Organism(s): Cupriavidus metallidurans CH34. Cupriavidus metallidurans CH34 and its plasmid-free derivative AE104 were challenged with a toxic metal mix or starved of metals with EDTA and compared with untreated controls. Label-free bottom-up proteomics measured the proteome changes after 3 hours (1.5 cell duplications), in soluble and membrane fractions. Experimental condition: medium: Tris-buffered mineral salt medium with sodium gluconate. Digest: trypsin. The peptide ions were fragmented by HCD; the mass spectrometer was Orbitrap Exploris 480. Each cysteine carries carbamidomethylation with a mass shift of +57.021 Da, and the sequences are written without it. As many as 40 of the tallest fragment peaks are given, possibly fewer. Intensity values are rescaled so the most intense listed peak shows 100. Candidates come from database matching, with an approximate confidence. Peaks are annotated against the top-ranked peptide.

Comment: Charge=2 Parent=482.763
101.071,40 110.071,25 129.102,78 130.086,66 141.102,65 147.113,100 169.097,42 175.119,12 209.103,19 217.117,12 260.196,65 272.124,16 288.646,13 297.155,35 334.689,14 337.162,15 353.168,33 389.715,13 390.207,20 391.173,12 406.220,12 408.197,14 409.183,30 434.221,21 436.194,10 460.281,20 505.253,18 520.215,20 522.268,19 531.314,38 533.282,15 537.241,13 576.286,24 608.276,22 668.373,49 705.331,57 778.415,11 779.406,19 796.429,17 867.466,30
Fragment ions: 147.113 -> y1+, 260.196 -> y2+, 460.281 -> y4+, 531.314 -> y5+, 668.373 -> y6+, 334.689 -> y6++, 796.429 -> y7+, 867.466 -> y8+, 169.097 -> b2+, 297.155 -> b3+, 505.253 -> b5+, 576.286 -> b6+, 288.646 -> b6++, 705.331 -> b7+, 353.168 -> b7++, 129.102 -> y1-H2O+, 130.086 -> y1-NH3+, 778.415 -> y7-H2O+, 779.406 -> y7-NH3+, 389.715 -> y7-H2O++, 390.207 -> y7-NH3++, 141.102 -> a2+, 209.103 -> int(HA), 272.124 -> int(AAE), 337.162 -> int(AQH), 408.197 -> int(AQHA), 409.183 -> int(HAAE), 101.071 -> imm Q, 110.071 -> imm H
Peptide call: PAQHAAEIK
Reliability: secure
Formula: C42H69N13O13; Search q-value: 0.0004; Measured neutral mass: 963.511 Da; Cleavage: one end was not made by the enzyme; Order not shown by the fragments: none